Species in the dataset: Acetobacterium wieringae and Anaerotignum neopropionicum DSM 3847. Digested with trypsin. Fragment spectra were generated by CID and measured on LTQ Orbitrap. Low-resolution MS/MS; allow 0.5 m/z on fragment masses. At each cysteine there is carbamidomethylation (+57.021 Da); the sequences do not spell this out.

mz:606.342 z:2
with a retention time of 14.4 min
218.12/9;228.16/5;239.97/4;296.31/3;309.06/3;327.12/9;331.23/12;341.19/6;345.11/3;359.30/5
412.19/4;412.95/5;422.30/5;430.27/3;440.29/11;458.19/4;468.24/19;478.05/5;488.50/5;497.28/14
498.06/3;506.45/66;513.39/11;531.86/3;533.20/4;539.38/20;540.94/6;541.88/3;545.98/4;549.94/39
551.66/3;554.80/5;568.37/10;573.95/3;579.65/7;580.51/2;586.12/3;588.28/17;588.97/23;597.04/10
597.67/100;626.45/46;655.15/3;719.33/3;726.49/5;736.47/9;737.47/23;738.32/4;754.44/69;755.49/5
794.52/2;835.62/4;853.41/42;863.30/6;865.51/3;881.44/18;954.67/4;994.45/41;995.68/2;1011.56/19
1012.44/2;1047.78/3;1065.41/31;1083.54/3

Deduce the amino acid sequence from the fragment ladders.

With a charge of 2+, the precursor at m/z 606.342 amounts to 1210.669 Da as a neutral molecule.

y series read C-terminus first; origin at water plus a proton (19.018):
y2 218.12: +199.10 = tentatively A + K/Q, order unknown
y3 331.23: +113.11 = L/I
y4 468.24: +137.01 = H
y5 539.38: +71.14 = A
y6 626.45: +87.07 = S
y7 754.44: +127.99 = K/Q
y8 853.41: +98.97 = V
y9 954.67: +101.26 = T
y10 1011.56: +56.89 = G
Between the last y ion and the whole peptide (MH+): 200.12 = tentatively A + E, or L/I + S, or T + V, order unknown

From the N-terminus, the b series, with one proton (1.007) as its origin:
b? 359.30: +358.29 = a gap of unknown composition
b? 458.19: +98.89 = V
b? 881.44: +423.25 = a gap of unknown composition
b? 994.45: +113.01 = L/I
Last b -> MH+ - H2O (whole peptide): 199.22 = tentatively A + K/Q, order unknown

So far the sequence reads [200.12]GTV(K/Q)SAHL[199.10], with masses in place of the unread parts. Each L may be isoleucine.

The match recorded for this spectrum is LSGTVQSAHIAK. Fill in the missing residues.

LS accounts for the 200.12 gap (calc. 200.116).
AK accounts for the 199.10 gap (calc. 199.132).
The peptide's calculated mass is 1210.667 Da.

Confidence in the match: confident, 99%
Annotated peaks:
  218.12 y(2)
  331.23 y(3)
  341.19 b(4)-H2O
  359.30 b(4)
  430.27 a(5)
  440.29 b(5)-H2O
  458.19 b(5)
  468.24 y(4)
  497.28 y(10)-H2O 2+
  506.45 y(10) 2+
  539.38 y(5)
  549.94 y(11) 2+
  568.37 b(6)-H2O
  597.67 prec-H2O 2+
  626.45 y(6)
  736.47 y(7)-H2O
  737.47 y(7)-NH3
  738.32 y(7)-NH3 isotope
  754.44 y(7)
  755.49 y(7) isotope
  853.41 y(8)
  881.44 b(9)
  954.67 y(9)
  994.45 b(10)
  1011.56 y(10)
  1012.44 y(10) isotope